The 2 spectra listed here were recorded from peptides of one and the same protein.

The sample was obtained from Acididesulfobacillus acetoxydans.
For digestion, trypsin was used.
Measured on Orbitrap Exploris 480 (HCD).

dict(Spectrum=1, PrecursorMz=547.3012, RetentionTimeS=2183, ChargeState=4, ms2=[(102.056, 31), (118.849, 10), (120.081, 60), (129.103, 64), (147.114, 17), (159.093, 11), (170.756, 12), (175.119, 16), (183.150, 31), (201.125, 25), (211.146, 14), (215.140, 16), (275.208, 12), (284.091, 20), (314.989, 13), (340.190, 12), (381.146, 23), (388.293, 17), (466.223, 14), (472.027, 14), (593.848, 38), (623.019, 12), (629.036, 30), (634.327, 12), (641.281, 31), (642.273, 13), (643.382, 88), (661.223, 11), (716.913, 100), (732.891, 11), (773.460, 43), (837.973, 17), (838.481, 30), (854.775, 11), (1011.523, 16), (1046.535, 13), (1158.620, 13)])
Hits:
1) EGDPLEIFVDREGEVILKK (99%)
Fragment matches:
a1 102.06
imm. F 120.08
y1-H2O 129.10
y1 147.11
int. PL-CO 183.15
int. PL 211.15
y2 275.21
b3-H2O 284.09
int. PLE 340.19
b4-H2O 381.15
y3 388.29
y16 4+ 472.03
y10 2+ 593.85
y16 3+ 629.04
b6 641.28
y11 2+ 643.38
y12 2+ 716.91
y13 2+ 773.46
y14 2+ 837.97
y14 2+ 13C 838.48
b18-H2O 2+ 1011.52

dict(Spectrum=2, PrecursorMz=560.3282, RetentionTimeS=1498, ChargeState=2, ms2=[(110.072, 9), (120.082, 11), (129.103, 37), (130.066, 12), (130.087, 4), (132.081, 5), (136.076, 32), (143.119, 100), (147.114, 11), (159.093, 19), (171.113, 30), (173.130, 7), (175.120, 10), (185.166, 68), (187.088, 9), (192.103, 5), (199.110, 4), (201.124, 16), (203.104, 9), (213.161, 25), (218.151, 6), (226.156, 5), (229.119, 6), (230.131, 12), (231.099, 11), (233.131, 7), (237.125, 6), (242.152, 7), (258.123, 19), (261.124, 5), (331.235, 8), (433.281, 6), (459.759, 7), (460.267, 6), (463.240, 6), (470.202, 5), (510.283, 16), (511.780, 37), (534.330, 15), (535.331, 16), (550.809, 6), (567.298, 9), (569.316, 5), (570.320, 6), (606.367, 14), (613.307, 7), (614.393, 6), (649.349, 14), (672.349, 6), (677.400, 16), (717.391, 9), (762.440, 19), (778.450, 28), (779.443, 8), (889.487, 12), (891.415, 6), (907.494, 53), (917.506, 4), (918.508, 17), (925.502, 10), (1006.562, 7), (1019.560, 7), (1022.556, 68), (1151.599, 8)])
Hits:
1) LVETAAGFLAK (99%)
Fragment matches:
imm. F 120.08
y1-H2O 129.10
y1-NH3 130.09
y1 147.11
a2 185.17
y2-NH3 201.12
b2 213.16
y2 218.15
y3 331.24
y5 535.33
y6 606.37
y7 677.40
y8 778.45
y9-H2O 889.49
y9 907.49
y10 1006.56
Probably mixed in: GIAWTEPYIDTGTKK, charge 3, m/z 560.63; its peaks: b2 171.11, b3 242.15, y4 433.28, y5 534.33, y7 762.44, y8 925.50, y9 1022.56, y10 1151.60

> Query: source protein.
Stage V sporulation protein T (DEACI_0532, A0A8S0W1U2).

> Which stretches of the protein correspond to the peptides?
EGDPLEIFVDREGEVILKK (30-48), LVETAAGFLAK (173-183).

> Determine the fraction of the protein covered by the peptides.
The coverage comes to 30 of 187 residues, or 16%.